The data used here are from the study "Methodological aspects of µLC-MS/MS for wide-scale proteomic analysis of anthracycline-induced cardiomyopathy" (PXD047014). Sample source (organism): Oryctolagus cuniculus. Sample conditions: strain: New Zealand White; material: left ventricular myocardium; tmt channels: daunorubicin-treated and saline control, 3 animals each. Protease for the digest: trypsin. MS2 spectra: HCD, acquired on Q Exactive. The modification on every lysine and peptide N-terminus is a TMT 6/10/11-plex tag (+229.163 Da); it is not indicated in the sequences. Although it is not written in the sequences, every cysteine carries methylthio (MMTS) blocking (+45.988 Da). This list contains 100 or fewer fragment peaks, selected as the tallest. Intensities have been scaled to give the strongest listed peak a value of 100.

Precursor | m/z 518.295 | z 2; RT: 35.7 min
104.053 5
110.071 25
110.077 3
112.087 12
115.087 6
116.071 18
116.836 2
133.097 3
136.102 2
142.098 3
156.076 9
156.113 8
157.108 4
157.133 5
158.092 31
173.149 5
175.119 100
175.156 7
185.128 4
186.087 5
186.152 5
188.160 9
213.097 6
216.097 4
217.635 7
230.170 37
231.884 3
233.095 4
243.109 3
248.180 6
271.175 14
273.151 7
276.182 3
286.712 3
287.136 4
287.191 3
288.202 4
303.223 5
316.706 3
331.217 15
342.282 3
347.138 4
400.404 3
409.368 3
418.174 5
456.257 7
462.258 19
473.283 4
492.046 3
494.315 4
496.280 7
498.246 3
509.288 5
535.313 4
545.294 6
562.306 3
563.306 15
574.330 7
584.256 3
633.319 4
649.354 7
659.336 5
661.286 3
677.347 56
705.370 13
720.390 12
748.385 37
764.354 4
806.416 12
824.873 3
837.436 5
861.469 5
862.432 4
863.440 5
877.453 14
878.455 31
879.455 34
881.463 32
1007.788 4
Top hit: TMTNALR - confident
Chemical formula: C40[13C]4H79N12[15N]O13S; Calculated mass: 1034.5746 Da; Matched intensity: 58%; Bond coverage: 6 of 6; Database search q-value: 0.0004; Protein's organism: Oryctolagus cuniculus; Measured neutral mass: 1034.575 Da
Fragment assignments:
m/z 104.053: imm(M)
m/z 112.087: imm(R-NH3)
m/z 157.108: y1-H2O
m/z 157.133: internal-AL-CO
m/z 158.092: y1-NH3
m/z 175.119: y1
m/z 185.128: internal-AL
m/z 186.087: internal-NA
m/z 216.097: internal-TN
m/z 230.170: intact tag
m/z 233.095: internal-MT
m/z 271.175: y2-NH3
m/z 287.136: internal-TNA
m/z 288.202: y2
m/z 303.223: a1
m/z 331.217: b1
m/z 347.138: internal-MTN
m/z 418.174: internal-MTNA
m/z 456.257: y4-NH3
m/z 462.258: b2
m/z 473.283: y4
m/z 509.288: prec-H2O 2+
m/z 535.313: a3
m/z 545.294: b3-H2O
m/z 563.306: b3
m/z 574.330: y5
m/z 649.354: a4
m/z 659.336: b4-H2O
m/z 677.347: b4
m/z 705.370: y6
m/z 720.390: a5
m/z 748.385: b5
m/z 861.469: b6